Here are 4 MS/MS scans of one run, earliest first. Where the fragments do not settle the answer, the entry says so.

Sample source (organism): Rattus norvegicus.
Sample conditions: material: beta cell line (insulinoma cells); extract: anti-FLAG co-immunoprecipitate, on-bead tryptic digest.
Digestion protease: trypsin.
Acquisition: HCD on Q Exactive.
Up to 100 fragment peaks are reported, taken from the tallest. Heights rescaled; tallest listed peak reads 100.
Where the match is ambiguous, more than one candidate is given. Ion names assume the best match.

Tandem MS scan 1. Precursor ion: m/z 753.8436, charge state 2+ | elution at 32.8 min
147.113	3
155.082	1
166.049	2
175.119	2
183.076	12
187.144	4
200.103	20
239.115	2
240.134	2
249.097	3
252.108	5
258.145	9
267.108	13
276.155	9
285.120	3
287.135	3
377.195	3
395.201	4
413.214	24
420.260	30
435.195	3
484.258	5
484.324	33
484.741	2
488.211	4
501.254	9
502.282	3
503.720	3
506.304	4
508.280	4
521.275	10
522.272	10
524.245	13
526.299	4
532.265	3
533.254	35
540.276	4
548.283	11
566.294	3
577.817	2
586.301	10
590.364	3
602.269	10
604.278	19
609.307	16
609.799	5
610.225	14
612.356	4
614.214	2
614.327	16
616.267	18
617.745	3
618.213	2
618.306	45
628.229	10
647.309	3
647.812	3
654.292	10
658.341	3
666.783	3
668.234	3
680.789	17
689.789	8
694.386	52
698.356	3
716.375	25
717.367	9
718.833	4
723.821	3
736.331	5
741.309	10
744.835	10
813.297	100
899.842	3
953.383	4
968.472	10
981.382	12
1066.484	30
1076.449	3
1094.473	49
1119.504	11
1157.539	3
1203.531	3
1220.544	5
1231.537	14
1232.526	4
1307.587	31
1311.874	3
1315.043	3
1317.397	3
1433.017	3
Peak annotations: none
Sequences that fit: unknown

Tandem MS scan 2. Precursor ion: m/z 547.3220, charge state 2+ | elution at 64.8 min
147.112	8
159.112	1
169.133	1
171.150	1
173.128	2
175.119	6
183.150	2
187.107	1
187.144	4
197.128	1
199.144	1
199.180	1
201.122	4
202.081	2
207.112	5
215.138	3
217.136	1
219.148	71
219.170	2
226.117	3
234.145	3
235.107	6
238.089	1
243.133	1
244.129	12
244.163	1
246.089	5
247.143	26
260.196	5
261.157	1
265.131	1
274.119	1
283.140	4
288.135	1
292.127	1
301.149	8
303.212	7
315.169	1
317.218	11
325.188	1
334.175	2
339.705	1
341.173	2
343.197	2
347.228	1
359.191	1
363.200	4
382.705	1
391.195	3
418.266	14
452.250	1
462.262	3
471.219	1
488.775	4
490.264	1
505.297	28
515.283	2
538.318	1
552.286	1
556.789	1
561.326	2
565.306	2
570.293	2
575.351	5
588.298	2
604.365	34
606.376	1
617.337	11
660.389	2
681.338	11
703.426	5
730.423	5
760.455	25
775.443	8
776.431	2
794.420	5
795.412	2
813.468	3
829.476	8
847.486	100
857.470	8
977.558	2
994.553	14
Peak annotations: none
Sequences that fit: no reliable match

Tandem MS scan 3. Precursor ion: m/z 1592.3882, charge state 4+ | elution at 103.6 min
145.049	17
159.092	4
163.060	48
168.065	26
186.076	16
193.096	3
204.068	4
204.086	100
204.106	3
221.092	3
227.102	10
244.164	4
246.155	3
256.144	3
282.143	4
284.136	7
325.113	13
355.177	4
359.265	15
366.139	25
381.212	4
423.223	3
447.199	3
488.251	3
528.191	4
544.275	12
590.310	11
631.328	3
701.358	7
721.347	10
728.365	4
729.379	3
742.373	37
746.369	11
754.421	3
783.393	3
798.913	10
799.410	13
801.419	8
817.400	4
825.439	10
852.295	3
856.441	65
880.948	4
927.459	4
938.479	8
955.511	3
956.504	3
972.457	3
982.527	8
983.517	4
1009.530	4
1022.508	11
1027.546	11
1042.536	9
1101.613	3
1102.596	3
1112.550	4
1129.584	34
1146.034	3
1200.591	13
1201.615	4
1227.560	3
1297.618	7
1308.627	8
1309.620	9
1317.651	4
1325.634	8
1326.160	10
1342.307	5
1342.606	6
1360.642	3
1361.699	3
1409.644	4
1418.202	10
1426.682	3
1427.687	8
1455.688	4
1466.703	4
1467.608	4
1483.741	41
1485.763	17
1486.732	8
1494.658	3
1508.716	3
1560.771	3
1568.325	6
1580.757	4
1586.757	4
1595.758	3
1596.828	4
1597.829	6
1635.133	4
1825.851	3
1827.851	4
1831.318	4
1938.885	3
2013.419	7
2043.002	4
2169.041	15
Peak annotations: none
Sequences that fit: no peptide assigned

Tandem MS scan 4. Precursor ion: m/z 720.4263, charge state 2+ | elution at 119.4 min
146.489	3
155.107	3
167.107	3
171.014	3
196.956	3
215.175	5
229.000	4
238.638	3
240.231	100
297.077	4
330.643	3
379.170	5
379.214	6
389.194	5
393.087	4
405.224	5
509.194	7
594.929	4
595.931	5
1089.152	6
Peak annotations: none
Sequences that fit: unknown